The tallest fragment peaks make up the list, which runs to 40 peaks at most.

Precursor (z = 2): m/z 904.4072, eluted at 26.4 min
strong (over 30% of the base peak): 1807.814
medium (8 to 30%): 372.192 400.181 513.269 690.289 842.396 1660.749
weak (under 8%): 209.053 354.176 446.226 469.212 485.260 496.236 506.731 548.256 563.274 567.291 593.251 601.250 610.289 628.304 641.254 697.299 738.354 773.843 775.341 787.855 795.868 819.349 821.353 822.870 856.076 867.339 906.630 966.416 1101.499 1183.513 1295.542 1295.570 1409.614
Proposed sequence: GENVINSQFEEDRAAE
Conf.: fairly confident, 85%
Precursor error: -1.2 ppm
Explained intensity: 29%
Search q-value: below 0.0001
Observed mass: 1806.800 Da
Specificity: one end was not made by the enzyme
Residues whose order the peaks leave open: G1-V4, N6-Q8, E10-A15
Fragment assignments:
y7	819.35
y8	966.42
y11	1295.54
b4	400.18
b5	513.27
b8	842.40
b15	1660.75
b5-NH3	496.24

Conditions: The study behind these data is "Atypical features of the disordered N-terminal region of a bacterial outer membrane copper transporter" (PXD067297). Sample source (organism): Caulobacter vibrioides NA1000. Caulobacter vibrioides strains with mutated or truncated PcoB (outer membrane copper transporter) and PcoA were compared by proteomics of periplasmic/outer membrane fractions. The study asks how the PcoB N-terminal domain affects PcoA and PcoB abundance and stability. Protease used: trypsin. Acquisition instrument: timsTOF Pro.